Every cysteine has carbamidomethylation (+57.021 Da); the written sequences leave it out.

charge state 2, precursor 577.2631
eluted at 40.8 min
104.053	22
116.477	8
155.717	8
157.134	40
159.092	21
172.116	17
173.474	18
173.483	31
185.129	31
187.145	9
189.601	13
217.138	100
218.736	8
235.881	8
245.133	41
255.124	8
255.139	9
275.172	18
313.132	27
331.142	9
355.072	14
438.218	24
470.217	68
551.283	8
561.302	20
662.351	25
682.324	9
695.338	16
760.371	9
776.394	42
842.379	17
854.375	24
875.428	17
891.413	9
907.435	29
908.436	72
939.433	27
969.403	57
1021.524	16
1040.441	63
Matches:
1. IADGDMFEGAK (0.99)
Mods: none | Chemical formula: C49H76N12O18S | Calculated mass: 1152.5121 Da | Cleavages seen: 6 of 10 | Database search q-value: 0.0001 | Precursor neutral mass: 1152.512 Da | Stretches of unproven order: G4-D5, F7-E8, G9-K11
Fragment annotation:
imm(M) 104.053
a2 157.134
b2 185.129
y3 275.172
y5 551.283
y6 682.324
y8 854.375
y9 969.403
y10 1040.441

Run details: The origin of the sample is Nitratidesulfovibrio vulgaris str. Hildenborough. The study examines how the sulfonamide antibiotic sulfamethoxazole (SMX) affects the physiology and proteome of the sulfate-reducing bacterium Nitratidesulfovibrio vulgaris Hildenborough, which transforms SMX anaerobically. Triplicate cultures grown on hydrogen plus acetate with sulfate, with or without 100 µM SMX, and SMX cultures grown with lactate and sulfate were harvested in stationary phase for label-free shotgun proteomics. The sample: strain: Hildenborough DSM 644; material: whole cell pellet; treatment: no sulfamethoxazole; dose: 0 µM; medium: hydrogen, acetate, sulfate; time: day 31, late stationary phase; extract: tryptic digest of crude extract. The sample was digested using trypsin. Spectra were recorded on Orbitrap Fusion using HCD fragmentation.